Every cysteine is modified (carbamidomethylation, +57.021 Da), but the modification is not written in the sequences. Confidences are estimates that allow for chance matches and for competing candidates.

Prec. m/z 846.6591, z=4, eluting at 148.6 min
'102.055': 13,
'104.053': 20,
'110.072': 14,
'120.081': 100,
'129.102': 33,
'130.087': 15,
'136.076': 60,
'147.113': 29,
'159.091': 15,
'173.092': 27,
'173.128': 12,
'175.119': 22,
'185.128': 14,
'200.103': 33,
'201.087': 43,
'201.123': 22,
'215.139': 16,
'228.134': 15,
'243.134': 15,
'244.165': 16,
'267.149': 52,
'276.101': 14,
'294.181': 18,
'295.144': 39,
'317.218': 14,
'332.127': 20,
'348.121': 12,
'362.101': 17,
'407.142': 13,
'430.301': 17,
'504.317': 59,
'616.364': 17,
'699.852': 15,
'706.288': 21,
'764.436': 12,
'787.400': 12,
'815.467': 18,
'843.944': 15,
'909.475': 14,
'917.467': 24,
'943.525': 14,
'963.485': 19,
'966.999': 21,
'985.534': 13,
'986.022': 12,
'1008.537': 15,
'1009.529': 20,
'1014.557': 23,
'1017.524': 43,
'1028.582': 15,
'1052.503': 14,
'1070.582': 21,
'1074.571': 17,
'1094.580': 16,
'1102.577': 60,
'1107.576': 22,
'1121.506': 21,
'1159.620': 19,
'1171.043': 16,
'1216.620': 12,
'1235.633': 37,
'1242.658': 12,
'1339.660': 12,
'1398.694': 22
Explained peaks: 147.113 y1 +K, 317.218 y3 +GI, 430.301 y4 +I, 616.364 y6 +GE, 815.467 y8 +AQ, 943.525 y9 +Q, 1014.557 y10 +A, 1242.658 y12 +EV, 787.400 y15^2+ +GHH, 843.944 y16^2+ +L, 917.467 y17^2+ +M(+15.99), 966.999 y18^2+ +V, 1017.524 y19^2+ +T, 1102.577 y21^2+ +GL, 1216.620 y23^2+ +DI, 1339.660 y25^2+ +MD, 201.087 b2 +AE, 332.127 b3 +M, 706.288 b6 +M(+15.99)QV, 129.102 y1-H2O, 130.087 y1-NH3, 1070.582 y21-CH4SO^2+, 173.092 a2, 362.101 int. MDD, 407.142 int. MM(+15.99)Q, 102.055 immonium E, 104.053 immonium M, 110.072 immonium H
Top hit: AEMM(+15.99)QVMDDIGLTVM(+15.99)LGHHEVAQAQGEIGIK [55%]; else AEM(+15.99)MQVMDDIGLTVM(+15.99)LGHHEVAQAQGEIGIK [40%]

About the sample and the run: Sample details: organism: microbial mat metagenome (Epsilon- and Gammaproteobacteria); material: filamentous microbial biofilm; setting: shallow-water marine gas vent, about 3 m depth; extract: total protein, Laemmli buffer and urea, in-gel trypsin digest; method: label-free nanoLC-MS/MS, C18, Q Exactive HF, data-dependent acquisition. Enzymatic digestion was performed using trypsin.